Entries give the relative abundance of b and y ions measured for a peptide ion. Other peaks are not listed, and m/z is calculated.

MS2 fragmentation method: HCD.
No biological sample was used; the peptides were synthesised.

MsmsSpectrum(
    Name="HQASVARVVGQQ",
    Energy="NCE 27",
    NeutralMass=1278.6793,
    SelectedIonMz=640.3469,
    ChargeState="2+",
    moz=[147.0764,266.1248,332.1565,337.1619,474.7723,567.3123,571.8174,757.4315,849.4689,856.4999,943.5320,948.5374,1014.5691,1142.6277],
    y=[33,62,9,9,11,36,11,14,5,6,25,13,100,29],
    annotation=["y1","b2","y3","b3","b9^2","b11^2","y11^2","y7","b8","y8","y9","b9","y10","y11"]
)

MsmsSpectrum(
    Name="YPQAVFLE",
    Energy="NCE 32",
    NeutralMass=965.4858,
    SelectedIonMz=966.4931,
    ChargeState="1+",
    moz=[261.1234,261.1445,389.1819,408.2129,460.2191,559.2875,706.3559,803.4298,819.4399],
    y=[12,3,35,7,100,53,26,7,8],
    annotation=["b2","y2","b3","y3","b4","b5","b6","y7","b7"]
)

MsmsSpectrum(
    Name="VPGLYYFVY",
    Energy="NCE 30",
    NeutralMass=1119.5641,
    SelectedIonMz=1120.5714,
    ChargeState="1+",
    moz=[197.1284,254.1499,281.1496,367.2340,530.2973,693.3607,840.4291,939.4974,1021.5029],
    y=[17,46,15,71,82,67,100,21,18],
    annotation=["b2","b3","y2","b4","b5","b6","b7","b8","y8"]
)

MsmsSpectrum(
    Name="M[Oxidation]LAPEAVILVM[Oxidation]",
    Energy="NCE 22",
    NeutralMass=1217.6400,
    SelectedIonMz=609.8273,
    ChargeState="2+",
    moz=[166.0532,261.1267,265.1216,332.1638,378.2057,491.2898,558.2592,590.3582,629.2963,728.3647,841.4488,887.4907,954.5328,958.5278,1053.6013],
    y=[100,20,81,22,38,28,2,3,6,39,62,25,65,5,50],
    annotation=["y1","b2","y2","b3","y3","y4","b5","y5","b6","b7","b8","y8","b9","y9","b10"]
)

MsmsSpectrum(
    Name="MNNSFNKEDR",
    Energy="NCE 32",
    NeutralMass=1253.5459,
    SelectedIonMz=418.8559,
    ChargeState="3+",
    moz=[175.1190,246.0907,274.1454,290.1459,331.1668,419.1885,448.2170,505.2385,547.2834,562.2599,661.3264,808.3948,895.4268],
    y=[100,16,4,57,11,75,39,29,39,34,61,52,38],
    annotation=["y1","b2","y4^2","y2","y5^2","y3","y7^2","y8^2","y4","y9^2","y5","y6","y7"]
)

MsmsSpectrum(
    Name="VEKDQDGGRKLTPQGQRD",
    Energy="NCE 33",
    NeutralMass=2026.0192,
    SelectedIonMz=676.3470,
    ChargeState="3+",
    moz=[134.0448,229.1183,350.6723,472.2402,599.8362,656.8577,664.3519,700.3373,714.3711,715.3257,778.4004,801.3849,835.9139,899.9614,964.4827],
    y=[12,21,10,10,7,67,29,38,33,12,48,10,100,71,24],
    annotation=["y1","b2","y6^2","b4","y10^2","y12^2","b12^2","y6","y13^2","b6","y14^2","y7","y15^2","y16^2","y17^2"]
)

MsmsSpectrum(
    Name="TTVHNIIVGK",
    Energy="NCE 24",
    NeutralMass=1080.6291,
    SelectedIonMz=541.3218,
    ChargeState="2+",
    moz=[147.1128,203.1026,204.1343,302.1711,303.2027,390.7400,416.2867,439.2299,440.2742,490.7980,529.3708,553.2729,643.4138,666.3569,779.4410,780.4727,878.5094,879.5411,935.5309],
    y=[20,28,74,5,39,49,11,19,100,24,12,13,41,29,49,90,50,52,10],
    annotation=["y1","b2","y2","b3","y3","y7^2","y4","b4","y8^2","y9^2","y5","b5","y6","b6","b7","y7","b8","y8","b9"]
)

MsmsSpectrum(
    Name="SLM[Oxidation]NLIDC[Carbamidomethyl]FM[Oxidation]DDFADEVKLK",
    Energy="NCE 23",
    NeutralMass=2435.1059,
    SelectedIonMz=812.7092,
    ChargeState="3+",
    moz=[147.1128,201.1234,260.1969,348.1588,388.2918,462.2017,475.2713,487.3603,532.7848,575.2858,590.2982,616.4028,663.8159,688.3698,731.4298,737.3502,802.4669,817.3655,874.8790,931.4210,949.5353,987.9630,1044.9845,1064.5623,1110.4958,1118.5022,1179.5892],
    y=[2,15,2,7,3,7,2,1,2,30,2,2,3,10,3,4,3,11,64,100,3,14,41,2,3,31,2],
    annotation=["y1","b2","y2","b3","y3","b4","y8^2","y4","y9^2","b5","y10^2","y5","y11^2","b6","y6","y12^2","y7","y13^2","y14^2","y15^2","y8","y16^2","y17^2","y9","b9","y18^2","y10"]
)

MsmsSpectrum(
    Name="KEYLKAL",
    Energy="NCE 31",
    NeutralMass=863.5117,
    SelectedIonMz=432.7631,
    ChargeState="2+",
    moz=[132.1019,203.1390,258.1448,331.2340,367.2158,421.2082,534.2922,607.3813,662.3872,736.4240],
    y=[100,87,35,100,30,35,65,39,39,48],
    annotation=["y1","y2","b2","y3","b6^2","b3","b4","y5","b5","y6"]
)

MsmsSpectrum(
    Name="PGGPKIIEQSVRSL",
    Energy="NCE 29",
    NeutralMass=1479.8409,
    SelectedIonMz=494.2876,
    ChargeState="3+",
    moz=[132.1019,155.0815,212.1030,219.1339,275.6710,281.1714,309.1557,332.2130,345.2007,375.2350,396.7343,409.7220,437.2507,460.7636,466.2640,474.3035,504.2797,550.3348,561.3355,631.8644,635.3799,663.4188,663.8906,675.3804,689.3940,692.4014,792.4614,818.4366,920.5200,931.5208,1044.6047],
    y=[4,16,10,7,19,3,3,21,6,22,16,3,31,12,3,31,4,29,100,3,9,19,21,4,76,99,19,49,1,21,6],
    annotation=["y1","b2","b3","y2","b6^2","y5^2","b4","b7^2","y6^2","y3","b8^2","y7^2","b5","b9^2","y8^2","y4","b10^2","b6","y5","b12^2","y11^2","b7","y12^2","b13^2","y6","y13^2","b8","y7","b9","y8","y9"]
)

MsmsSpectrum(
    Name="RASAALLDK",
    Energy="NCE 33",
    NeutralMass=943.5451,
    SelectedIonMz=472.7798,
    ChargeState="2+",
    moz=[147.1128,262.1397,375.2238,386.2146,457.2518,488.3079,570.3358,683.4199,717.4141,798.4468],
    y=[49,52,14,7,55,2,100,34,1,46],
    annotation=["y1","y2","y3","b4","b5","y4","b6","b7","y7","b8"]
)

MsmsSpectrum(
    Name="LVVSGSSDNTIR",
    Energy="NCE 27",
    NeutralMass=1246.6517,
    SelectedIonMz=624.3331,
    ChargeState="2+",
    moz=[175.1190,213.1598,288.2030,312.2282,389.2507,399.2602,456.2816,468.7227,503.2936,518.2569,567.7911,618.3206,705.3526,792.3846,849.4061,936.4381,1035.5065,1134.5750],
    y=[3,87,1,15,1,5,2,7,5,27,2,5,12,14,49,100,90,3],
    annotation=["y1","b2","y2","b3","y3","b4","b5","y9^2","y4","y10^2","y11^2","y5","y6","y7","y8","y9","y10","y11"]
)

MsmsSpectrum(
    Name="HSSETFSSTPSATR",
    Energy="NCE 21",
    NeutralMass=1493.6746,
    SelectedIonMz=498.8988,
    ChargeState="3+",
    moz=[266.1479,316.6718,345.1481,347.2037,388.6641,434.2358,441.1729,531.2885,542.2205,632.3362,689.2889,719.3682,776.3210,806.4003,863.3530,964.4007],
    y=[42,7,6,2,12,5,2,100,15,9,13,9,8,7,4,5],
    annotation=["y5^2","y6^2","b6^2","y3","b7^2","y4","b4","y5","b5","y6","b6","y7","b7","y8","b8","b9"]
)

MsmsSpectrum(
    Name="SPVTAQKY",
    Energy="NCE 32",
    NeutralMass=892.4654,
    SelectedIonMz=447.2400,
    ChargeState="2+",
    moz=[182.0812,185.0921,284.1605,310.1761,355.1976,385.2082,403.7240,438.2347,456.2453,509.2718,584.3038,610.3195,709.3879,806.4407],
    y=[36,95,24,80,2,12,47,37,6,33,5,100,56,8],
    annotation=["y1","b2","b3","y2","y6^2","b4","y7^2","y3","b5","y4","b6","y5","y6","y7"]
)